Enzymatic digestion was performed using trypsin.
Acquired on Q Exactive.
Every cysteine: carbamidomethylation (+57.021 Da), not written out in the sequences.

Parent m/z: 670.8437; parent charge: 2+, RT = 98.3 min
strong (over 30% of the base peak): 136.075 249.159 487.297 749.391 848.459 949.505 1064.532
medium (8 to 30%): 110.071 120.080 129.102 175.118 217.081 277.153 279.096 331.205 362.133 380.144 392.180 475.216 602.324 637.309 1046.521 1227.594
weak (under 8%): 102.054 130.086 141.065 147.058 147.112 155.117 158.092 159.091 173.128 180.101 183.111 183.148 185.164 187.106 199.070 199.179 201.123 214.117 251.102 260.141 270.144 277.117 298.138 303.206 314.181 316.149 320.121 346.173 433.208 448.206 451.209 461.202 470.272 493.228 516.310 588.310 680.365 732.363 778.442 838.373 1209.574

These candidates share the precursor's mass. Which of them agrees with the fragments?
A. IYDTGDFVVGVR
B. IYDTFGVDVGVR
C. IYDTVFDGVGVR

Which one? C, IYDTVFDGVGVR.

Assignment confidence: 99%
Peak assignments: 175.118 -> y1, 331.205 -> y3, 487.297 -> y5, 602.324 -> y6, 749.391 -> y7, 848.459 -> y8, 949.505 -> y9, 1064.532 -> y10, 1227.594 -> y11, 277.153 -> b2, 392.180 -> b3, 493.228 -> b4, 158.092 -> y1-NH3, 314.181 -> y3-NH3, 470.272 -> y5-NH3, 732.363 -> y7-NH3, 1046.521 -> y10-H2O, 1209.574 -> y11-H2O, 475.216 -> b4-H2O, 249.159 -> a2, 173.128 -> internal-TV-CO, 183.111 -> internal-TV-H2O, 199.070 -> internal-DT-H2O, 201.123 -> internal-TV, 214.117 -> internal-GVG, 217.081 -> internal-DT, 251.102 -> internal-YD-CO, 279.096 -> internal-YD, 298.138 -> internal-DTV-H2O, 316.149 -> internal-DTV, 320.121 -> internal-FDG, 362.133 -> internal-YDT-H2O, 380.144 -> internal-YDT, 120.080 -> Imm-F, 136.075 -> Imm-Y